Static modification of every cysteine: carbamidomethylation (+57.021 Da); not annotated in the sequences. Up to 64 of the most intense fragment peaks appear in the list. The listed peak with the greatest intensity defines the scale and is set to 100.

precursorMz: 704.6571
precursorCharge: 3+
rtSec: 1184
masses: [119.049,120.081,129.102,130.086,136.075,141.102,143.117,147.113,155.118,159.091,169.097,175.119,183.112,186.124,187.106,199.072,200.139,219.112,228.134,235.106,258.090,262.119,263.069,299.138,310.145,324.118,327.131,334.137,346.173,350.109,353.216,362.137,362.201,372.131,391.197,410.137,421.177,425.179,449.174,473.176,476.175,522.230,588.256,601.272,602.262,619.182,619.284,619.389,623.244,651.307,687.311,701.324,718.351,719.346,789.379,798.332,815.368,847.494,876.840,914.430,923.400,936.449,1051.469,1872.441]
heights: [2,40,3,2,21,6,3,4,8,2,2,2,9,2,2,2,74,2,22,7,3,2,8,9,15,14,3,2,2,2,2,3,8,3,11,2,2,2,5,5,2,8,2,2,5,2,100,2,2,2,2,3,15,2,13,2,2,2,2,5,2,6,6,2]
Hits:
1. NIYYFNVM[+15.9949]DFAVPCNTK	0.99
Calculated monoisotopic mass: 2110.9492 Da; Share of listed intensity explained: 82%; Backbone bonds with an ion: 13 of 16; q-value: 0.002; Protein: MRH domain-containing protein (DDB_G0286699, Q54LD2); Residues whose order the peaks leave open: N1-I2, Y4-F5, N15-T16
Fragment ions: [(147.11, "y1"), (362.20, "y3"), (522.23, "y4"), (619.28, "y5"), (310.15, "y5++"), (718.35, "y6"), (789.38, "y7"), (936.45, "y8"), (1051.47, "y9"), (228.13, "b2"), (391.20, "b3"), (701.32, "b5"), (815.37, "b6"), (914.43, "b7"), (129.10, "y1-H2O"), (130.09, "y1-NH3"), (601.27, "y5-H2O"), (602.26, "y5-NH3"), (798.33, "b6-NH3"), (200.14, "a2"), (219.11, "internal FA"), (258.09, "internal PC"), (262.12, "internal FN"), (263.07, "internal M[+15.9949]D"), (299.14, "internal YY-CO"), (327.13, "internal YY"), (334.14, "internal DFA"), (362.14, "internal VM[+15.9949]D"), (372.13, "internal PCN"), (410.14, "internal M[+15.9949]DF"), (425.18, "internal YFN"), (473.18, "internal PCNT"), (476.18, "internal NVM[+15.9949]D"), (120.08, "F immonium"), (136.08, "Y immonium")]

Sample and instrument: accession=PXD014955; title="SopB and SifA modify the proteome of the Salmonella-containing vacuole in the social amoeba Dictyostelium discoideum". The study covers Dictyostelium discoideum and Salmonella enterica subsp. enterica serovar Typhimurium str. 14028S. Experimental condition: fraction: gel slice 7. Proteolytic enzyme: trypsin. Run on Q Exactive, fragmented with HCD.